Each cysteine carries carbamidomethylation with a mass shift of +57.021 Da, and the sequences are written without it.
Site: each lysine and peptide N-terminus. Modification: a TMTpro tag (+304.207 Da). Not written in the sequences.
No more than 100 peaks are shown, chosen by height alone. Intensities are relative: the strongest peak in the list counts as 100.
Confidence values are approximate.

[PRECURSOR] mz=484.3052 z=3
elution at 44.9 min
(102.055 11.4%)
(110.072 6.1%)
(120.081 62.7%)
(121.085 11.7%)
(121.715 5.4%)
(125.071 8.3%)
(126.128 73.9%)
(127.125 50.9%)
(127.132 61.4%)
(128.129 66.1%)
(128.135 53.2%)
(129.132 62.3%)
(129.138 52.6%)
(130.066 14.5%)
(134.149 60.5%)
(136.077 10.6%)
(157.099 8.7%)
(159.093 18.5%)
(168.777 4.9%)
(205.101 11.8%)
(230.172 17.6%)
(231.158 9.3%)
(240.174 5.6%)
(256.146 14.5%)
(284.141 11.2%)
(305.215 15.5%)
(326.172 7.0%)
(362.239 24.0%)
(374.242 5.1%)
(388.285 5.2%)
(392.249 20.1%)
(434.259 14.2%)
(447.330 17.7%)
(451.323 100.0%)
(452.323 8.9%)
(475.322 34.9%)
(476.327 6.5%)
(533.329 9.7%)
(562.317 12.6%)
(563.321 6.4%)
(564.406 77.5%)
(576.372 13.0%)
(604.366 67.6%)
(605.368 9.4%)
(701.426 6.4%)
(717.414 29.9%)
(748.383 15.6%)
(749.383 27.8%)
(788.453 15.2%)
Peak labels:
451.32	y1
564.41	y2
362.24	b1
475.32	b2
604.37	b3
701.43	b4
447.33	a2
576.37	a3
256.15	int PW-28
284.14	int PW
102.06	imm(E)
159.09	imm(W)
305.22	whole tag
126.13	reporter ion
127.13	reporter ion
127.13	reporter ion
128.13	reporter ion
128.14	reporter ion
129.13	reporter ion
129.14	reporter ion
134.15	reporter ion
452.32	y1 isotope
476.33	b2 isotope
605.37	b3 isotope
Proposed peptides:
  GIEPWLK: 99%
Modified residues: only the fixed ones | Molecular formula: C57[13C]14H113N11[15N]4O16 | Calculated monoisotopic mass: 1449.8841 Da | Precursor mass error: +6.7 ppm | Cleavages seen: 6 of 6 | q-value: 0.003 | Source protein: Serine/threonine-protein phosphatase 6 regulatory subunit 2 (Ppp6r2, Q8R3Q2) | Location: 307-313 | Species: Mus musculus | Order not fixed by the main ion series: none

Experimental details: The sample was taken from Mus musculus. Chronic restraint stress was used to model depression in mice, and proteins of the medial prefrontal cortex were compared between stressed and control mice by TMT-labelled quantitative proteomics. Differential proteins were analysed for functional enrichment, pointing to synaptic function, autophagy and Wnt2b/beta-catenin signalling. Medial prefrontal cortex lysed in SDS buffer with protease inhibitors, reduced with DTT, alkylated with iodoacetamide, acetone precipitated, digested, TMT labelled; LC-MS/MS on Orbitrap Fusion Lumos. Conditions of this sample: material: medial prefrontal cortex. The proteins had been digested by trypsin. Source instrument: Orbitrap Fusion Lumos.